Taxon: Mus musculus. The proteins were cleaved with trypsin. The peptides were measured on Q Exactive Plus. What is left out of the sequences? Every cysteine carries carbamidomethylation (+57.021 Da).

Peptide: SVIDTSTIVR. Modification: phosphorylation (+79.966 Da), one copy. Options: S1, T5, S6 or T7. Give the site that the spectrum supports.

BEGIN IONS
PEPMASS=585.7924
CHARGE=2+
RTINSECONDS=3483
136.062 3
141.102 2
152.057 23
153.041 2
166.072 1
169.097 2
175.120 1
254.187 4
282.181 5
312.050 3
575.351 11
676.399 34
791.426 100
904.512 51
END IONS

The site is S1, and the peptide is written S(ph)VIDTSTIVR. Modification at S1 explains y6+ at 676.399, y7+ at 791.426 and y8+ at 904.512; modification at T5 does not. The assignment to S1 agrees with y6+ at 676.399, y7+ at 791.426 and y8+ at 904.512, while the assignment to S6 does not. There is a fit between y6+ at 676.399, y7+ at 791.426 and y8+ at 904.512 and S1, and none between y6+ at 676.399, y7+ at 791.426 and y8+ at 904.512 and T7.

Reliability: confident
Peak identities:
169.097,b2-H3PO4+
175.120,y1+
282.181,b3-H3PO4+
575.351,y5+
676.399,y6+
791.426,y7+
904.512,y8+